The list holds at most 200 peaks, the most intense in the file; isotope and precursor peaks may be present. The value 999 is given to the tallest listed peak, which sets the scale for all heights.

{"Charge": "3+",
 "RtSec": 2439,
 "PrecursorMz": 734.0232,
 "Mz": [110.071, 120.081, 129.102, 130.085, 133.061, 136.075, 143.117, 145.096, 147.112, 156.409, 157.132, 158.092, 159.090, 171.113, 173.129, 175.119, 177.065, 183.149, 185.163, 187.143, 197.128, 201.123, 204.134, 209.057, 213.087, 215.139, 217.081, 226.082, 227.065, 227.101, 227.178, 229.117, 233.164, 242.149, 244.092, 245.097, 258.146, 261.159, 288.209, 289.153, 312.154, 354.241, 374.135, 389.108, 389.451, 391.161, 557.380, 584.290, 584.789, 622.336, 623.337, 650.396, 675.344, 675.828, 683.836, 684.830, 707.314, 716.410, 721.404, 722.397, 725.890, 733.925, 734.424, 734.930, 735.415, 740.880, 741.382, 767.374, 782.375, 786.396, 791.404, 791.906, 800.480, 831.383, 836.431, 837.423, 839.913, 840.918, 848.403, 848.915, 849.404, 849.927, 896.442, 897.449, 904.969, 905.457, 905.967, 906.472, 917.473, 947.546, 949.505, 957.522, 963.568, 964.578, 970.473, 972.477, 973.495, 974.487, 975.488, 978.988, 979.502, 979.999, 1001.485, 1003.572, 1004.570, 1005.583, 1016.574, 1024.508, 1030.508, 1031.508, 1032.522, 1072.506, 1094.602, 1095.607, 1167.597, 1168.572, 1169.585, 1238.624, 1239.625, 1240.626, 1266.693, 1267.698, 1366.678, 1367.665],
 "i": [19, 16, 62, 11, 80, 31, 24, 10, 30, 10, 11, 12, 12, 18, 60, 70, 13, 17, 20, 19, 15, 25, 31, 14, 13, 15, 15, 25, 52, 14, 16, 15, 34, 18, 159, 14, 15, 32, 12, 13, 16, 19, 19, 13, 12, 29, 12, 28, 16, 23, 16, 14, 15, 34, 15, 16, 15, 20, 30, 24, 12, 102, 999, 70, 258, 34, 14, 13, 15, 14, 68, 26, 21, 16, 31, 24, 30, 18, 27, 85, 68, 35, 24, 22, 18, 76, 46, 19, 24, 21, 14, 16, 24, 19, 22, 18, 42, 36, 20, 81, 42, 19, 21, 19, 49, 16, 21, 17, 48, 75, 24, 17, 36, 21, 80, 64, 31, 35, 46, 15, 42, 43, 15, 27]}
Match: DQFLDTLQ[Deamidated]AHGHDVNSFVR (confidence 0.85)
PTMs: deamidation on Q8 | Monoisotopic mass: 2199.0345 Da | Error: +6.0 ppm | Bonds covered: 14 of 18 | Observed mass: 2199.048 Da | Residues the ladder does not order: D1-Q2, N15-V18
Peak assignments: 244.092: b2 | 848.915: y15++ | 978.988: y17++ | 1167.597: y10 | 905.457: y16++ | 175.119: y1 | 791.404: y14++ | 227.065: b2-NH3 | 1030.508: y9 | 1239.625: y11 M+1 | 973.495: y8 | 1238.624: y11 | 740.880: y13++ | 675.828: y12-NH3++ | 836.431: y7 | 721.404: y6 | 839.913: y15-H2O++ | 391.161: b3 | 584.290: y10++ | 1367.665: y12 | 791.906: y14++ M+1 | 226.082: b2-H2O | 896.442: y16-H2O++ | 622.336: y5 | 970.473: y17-NH3++ | 374.135: b3-NH3 | 110.071: immonium H | 623.337: y5 M+1 | 584.789: y10++ M+1 | 120.081: immonium F | 1240.626: y11 M+2 | 782.375: y14-H2O++ | 741.382: y13++ M+1 | 245.097: b2 M+1 | 158.092: y1-NH3

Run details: Cleaved with trypsin. The spectra come from Orbitrap Fusion Lumos, and fragmentation was by HCD.